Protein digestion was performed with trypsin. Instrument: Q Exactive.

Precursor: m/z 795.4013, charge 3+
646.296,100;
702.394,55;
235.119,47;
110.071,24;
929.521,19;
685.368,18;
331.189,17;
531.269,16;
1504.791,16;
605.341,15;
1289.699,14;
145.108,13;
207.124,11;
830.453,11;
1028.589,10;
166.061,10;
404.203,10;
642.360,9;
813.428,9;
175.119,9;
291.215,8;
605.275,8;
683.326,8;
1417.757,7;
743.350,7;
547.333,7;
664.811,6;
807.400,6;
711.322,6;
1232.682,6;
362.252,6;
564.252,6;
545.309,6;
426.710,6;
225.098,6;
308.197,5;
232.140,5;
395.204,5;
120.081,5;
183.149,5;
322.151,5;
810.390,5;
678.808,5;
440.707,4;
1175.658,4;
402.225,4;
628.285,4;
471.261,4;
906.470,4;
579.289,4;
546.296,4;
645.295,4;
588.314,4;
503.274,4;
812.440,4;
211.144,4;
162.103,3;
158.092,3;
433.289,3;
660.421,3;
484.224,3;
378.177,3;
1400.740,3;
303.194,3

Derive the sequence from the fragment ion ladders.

For precursor m/z 795.4013 and charge 3+: neutral mass 2383.182 Da.

y ladder, read from the C-terminal end, beginning with water plus a proton (19.018):
y1 175.119: +156.101 = R
y2 232.140: +57.021 = G
y3 395.204: +163.064 = Y
y5 605.341: +210.137 = a gap that fits L/I + P (order open)
y6 702.394: +97.053 = P
y7 830.453: +128.059 = Q
y8 929.521: +99.068 = V
y9 1028.589: +99.068 = V
y10 1175.658: +147.069 = F
y11 1232.682: +57.024 = G
y12 1289.699: +57.017 = G
y13 1417.757: +128.058 = Q
y14 1504.791: +87.034 = S
Spacing between the final y ion and MH+: 879.40 = a stretch that the mass alone does not identify

We read the b series from the N-terminus, starting from a proton (1.007):
b1 331.189: +330.182 = W with the terminal +144.10
b2 402.225: +71.036 = A
b3 531.269: +129.044 = E
b4 646.296: +115.027 = D
b5 743.350: +97.054 = P

Between the cleavages of b 743.350 and y 1504.791, by the precursor mass: 137.06 = H

Combined: (+144.10)-WAEDPHSQGGFVVQP<gap 210.137>YGR. These steps give only the mass of each gap.

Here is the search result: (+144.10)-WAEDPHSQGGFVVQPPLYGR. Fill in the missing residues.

210.137 Da is PL, whose residues add up to 210.137.
Calculated mass 2383.183 Da; observed 2383.182 Da.

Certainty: 99%
Matched peaks: 646.30 -> b4+ | 702.39 -> y6+ | 235.12 -> PH internal | 110.07 -> Imm-H | 929.52 -> y8+ | 685.37 -> y6-NH3+ | 331.19 -> b1+ | 531.27 -> b3+ | 1504.79 -> y14+ | 605.34 -> y5+ | 1289.70 -> y12+ | 145.11 -> tag ion | 207.12 -> PH-CO internal | 830.45 -> y7+ | 1028.59 -> y9+ | 813.43 -> y7-NH3+ | 175.12 -> y1+ | 605.28 -> b10++ | 1417.76 -> y13+ | 743.35 -> b5+ | 1232.68 -> y11+ | 564.25 -> PHSQGG internal | 225.10 -> HS internal | 308.20 -> PPL internal | 232.14 -> y2+ | 395.20 -> y3+ | 120.08 -> Imm-F | 183.15 -> PL-CO internal | 322.15 -> PHS internal | 678.81 -> b11++ | 440.71 -> b6++ | 1175.66 -> y10+ | 402.23 -> b2+ | 628.29 -> b4-H2O+ | 471.26 -> PPLY internal | 588.31 -> y5-NH3+ | 503.27 -> a3+ | 211.14 -> PL internal | 158.09 -> y1-NH3+ | 484.22 -> b7++ | 378.18 -> y3-NH3+ | 1400.74 -> y13-NH3+ | 303.19 -> a1+